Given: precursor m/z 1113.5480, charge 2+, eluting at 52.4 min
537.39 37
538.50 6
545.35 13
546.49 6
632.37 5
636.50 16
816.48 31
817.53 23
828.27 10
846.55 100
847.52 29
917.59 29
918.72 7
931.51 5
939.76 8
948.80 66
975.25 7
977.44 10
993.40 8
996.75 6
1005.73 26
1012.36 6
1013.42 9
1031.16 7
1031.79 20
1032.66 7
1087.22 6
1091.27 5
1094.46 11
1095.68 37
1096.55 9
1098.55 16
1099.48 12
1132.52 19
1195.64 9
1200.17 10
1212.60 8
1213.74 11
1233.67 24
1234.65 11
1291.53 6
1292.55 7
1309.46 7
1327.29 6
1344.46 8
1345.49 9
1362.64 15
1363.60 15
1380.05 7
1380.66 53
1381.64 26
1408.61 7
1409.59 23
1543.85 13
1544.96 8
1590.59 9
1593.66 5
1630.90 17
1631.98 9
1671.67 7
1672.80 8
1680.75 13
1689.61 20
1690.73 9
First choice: TDGGPPASYFTTNAPIVSQFR [99%]
Monoisotopic mass: 2225.0753 Da; Share of listed intensity explained: 63%; Bond coverage: 12 of 20; Protein match: Carboxylic ester hydrolase (BN1708_010255, A0A0G4KPQ8); Protein's organism: Verticillium longisporum
Peak identities:
y4	537.39
y4+i	538.50
y5	636.50
b9-H2O	828.27
y7	846.55
y7+i	847.52
y8	917.59
y8+i	918.72
y17^2	948.80
y18^2	977.44
b10	993.40
y19-H2O^2	996.75
y19^2	1005.73
y9	1031.79
y9+i	1032.66
b11	1094.46
y10	1132.52
b12	1195.64
y11	1233.67
y11+i	1234.65
b13-H2O	1291.53
b13-NH3	1292.55
b13	1309.46
b14-H2O	1362.64
b14-NH3	1363.60
y12 or b14	1380.66
y13	1543.85
y13+i	1544.96
b16	1590.59
y14	1630.90
y14+i	1631.98
b17-H2O	1671.67
b17-NH3	1672.80

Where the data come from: The sample originates from Verticillium longisporum. Sample details: strain: Vl43; material: culture supernatant (exoproteome); medium: simulated xylem medium; time: 4 days in test medium after 4 days pre-culture. Digestion: trypsin. Mass spectrometer: LTQ Orbitrap Velos. Fragmentation method: CID. Fragment tolerance: 0.5 m/z.